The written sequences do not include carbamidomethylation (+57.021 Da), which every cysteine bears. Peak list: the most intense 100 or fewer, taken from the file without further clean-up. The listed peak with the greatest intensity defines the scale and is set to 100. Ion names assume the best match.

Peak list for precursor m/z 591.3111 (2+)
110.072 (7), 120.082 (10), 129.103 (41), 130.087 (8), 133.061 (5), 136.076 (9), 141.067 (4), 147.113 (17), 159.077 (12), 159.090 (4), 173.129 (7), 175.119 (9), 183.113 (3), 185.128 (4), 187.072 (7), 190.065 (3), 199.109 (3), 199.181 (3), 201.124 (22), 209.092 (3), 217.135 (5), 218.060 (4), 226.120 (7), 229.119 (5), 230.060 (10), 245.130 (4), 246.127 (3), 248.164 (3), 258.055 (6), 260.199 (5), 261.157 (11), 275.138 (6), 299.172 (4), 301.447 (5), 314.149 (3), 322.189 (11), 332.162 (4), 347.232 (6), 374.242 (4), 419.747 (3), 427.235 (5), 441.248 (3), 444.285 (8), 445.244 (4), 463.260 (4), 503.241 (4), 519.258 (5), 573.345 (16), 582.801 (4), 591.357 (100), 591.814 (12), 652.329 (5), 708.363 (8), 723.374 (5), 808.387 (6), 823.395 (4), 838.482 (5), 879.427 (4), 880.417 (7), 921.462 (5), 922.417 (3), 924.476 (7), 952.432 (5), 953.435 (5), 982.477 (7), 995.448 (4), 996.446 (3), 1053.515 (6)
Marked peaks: 129.103 [y1-H2O]; 130.087 [y1-NH3]; 136.076 [imm Y]; 147.113 [y1]; 159.090 [imm W]; 183.113 [b2-NH3]; 261.157 [y2]; 374.242 [y3]; 582.801 [prec-NH3^2]; 723.374 [y5]; 808.387 [b6]; 921.462 [b7]; 982.477 [y7]; 1053.515 [y8]
Suggested sequence: KACVYWLNK
Probability: 0.99
Modified residues: only the fixed ones
Bonds covered: 6 of 8
Protein: Solute carrier family 3 member 2a (slc3a2a, F1QSI9)
Protein's organism: Danio rerio
Measured neutral mass: 1180.608 Da
Order not fixed by the main ion series: C3-V4, Y5-W6

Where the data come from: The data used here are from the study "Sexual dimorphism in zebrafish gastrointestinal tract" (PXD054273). Sample source (organism): Danio rerio. Recorded for this sample: material: gastrointestinal tract. Proteolysis was carried out with trypsin. Recorded with HCD fragmentation (instrument: Q Exactive HF).